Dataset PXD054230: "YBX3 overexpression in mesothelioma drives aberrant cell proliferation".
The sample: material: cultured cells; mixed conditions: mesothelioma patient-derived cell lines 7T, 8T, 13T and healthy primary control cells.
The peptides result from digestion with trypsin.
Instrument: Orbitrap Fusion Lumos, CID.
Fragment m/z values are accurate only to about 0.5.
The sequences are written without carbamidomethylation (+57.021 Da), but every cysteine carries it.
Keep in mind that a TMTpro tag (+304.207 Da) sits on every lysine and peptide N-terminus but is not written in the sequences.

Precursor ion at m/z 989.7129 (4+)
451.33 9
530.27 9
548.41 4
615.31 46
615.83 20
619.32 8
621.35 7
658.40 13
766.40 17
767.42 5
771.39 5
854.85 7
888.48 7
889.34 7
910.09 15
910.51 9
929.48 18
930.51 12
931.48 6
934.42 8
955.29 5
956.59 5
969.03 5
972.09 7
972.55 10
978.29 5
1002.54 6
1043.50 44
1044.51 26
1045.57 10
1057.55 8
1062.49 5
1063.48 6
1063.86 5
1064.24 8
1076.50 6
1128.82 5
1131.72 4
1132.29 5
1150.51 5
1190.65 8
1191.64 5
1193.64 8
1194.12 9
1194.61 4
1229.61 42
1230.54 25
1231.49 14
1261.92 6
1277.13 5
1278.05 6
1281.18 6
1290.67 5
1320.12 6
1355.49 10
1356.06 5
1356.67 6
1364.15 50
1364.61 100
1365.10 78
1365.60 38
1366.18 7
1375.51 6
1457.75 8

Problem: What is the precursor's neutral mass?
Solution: Computed: 3954.822 Da. Method: (m/z − 1.00728) × 4.

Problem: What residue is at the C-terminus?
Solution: Arginine, symbol R.

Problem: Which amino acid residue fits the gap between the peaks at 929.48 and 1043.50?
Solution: The residue matching the gap of 114.02 is asparagine (N), residue mass 114.04.

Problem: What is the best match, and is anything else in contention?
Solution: AQDFYNWPDESFDEMDSTLAVQQYIQQNIR
Match confidence: secure, 99%

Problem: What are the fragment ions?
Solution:
y4	530.27
y5	658.40
y6	771.39
y7	934.42
y8	1062.49
y9	1190.65
y18^2+	1076.50
y20^2+	1193.64
y23^2+	1364.61
b3	619.32
b4	766.40
b5	929.48
b6	1043.50
b7	1229.61
b7^2+	615.31
b4 13C	767.42
b5 13C	930.51
b7 13C	1230.54